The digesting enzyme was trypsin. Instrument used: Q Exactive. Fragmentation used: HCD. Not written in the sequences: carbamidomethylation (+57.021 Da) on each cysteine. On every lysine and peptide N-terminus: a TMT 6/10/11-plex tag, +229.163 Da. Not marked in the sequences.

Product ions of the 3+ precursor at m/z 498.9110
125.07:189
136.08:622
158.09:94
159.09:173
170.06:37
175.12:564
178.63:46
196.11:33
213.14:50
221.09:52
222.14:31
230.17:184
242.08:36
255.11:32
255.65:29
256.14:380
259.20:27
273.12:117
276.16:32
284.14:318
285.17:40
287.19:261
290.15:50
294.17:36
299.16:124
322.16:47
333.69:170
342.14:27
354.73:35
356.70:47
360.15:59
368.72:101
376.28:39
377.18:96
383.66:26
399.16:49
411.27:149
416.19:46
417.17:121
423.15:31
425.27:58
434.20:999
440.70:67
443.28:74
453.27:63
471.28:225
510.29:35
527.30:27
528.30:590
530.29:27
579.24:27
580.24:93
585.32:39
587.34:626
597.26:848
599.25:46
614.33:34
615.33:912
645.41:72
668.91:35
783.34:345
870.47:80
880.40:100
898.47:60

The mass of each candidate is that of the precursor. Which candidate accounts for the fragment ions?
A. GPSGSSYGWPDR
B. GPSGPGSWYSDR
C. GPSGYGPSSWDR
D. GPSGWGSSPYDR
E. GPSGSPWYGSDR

Answer E: GPSGSPWYGSDR.

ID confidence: secure, 99%
What each peak is: 136.08 = imm(Y), 158.09 = y1-NH3, 159.09 = imm(W), 175.12 = y1, 221.09 = internal YG, 230.17 = intact tag, 256.14 = internal PW-CO, 259.20 = a1, 273.12 = y2-NH3, 284.14 = internal PW, 287.19 = b1, 360.15 = y3-NH3, 377.18 = y3, 383.66 = y6-NH3++, 416.19 = y4-H2O, 417.17 = y4-NH3, 423.15 = internal YGSD, 434.20 = y4, 440.70 = y7++, 443.28 = a3, 453.27 = b3-H2O, 471.28 = b3, 510.29 = b4-H2O, 528.30 = b4, 580.24 = y5-NH3, 587.34 = a5, 597.26 = y5, 615.33 = b5, 783.34 = y6, 870.47 = a7, 880.40 = y7, 898.47 = b7